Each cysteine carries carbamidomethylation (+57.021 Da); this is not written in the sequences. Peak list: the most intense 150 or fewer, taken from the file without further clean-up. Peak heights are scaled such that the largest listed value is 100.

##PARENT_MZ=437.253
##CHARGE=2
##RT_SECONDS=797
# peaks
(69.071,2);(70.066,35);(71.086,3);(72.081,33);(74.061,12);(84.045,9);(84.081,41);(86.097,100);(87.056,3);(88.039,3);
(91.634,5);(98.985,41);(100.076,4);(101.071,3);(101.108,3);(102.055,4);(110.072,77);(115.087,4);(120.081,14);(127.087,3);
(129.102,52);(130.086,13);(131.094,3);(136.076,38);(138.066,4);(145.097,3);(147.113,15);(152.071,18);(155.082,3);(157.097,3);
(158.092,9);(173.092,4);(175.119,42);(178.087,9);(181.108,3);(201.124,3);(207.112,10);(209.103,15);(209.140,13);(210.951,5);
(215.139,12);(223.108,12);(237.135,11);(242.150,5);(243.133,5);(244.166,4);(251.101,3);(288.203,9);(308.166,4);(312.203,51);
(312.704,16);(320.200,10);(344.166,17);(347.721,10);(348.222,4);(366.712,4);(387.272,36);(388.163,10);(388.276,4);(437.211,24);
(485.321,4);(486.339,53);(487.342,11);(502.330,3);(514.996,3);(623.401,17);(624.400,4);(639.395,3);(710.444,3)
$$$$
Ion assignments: nothing assigned
Best candidate: unassigned
Measured neutral mass: 872.491 Da

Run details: Biological source: Mus musculus. Conditions of this sample: strain: RAW264.7; material: macrophage cell line whole-cell lysate; time: 20 minutes; extract: anti-Gpr54 immunoprecipitation, on-bead tryptic digest. Peptides were generated by digestion with trypsin. Fragmentation: HCD; instrument: Q Exactive.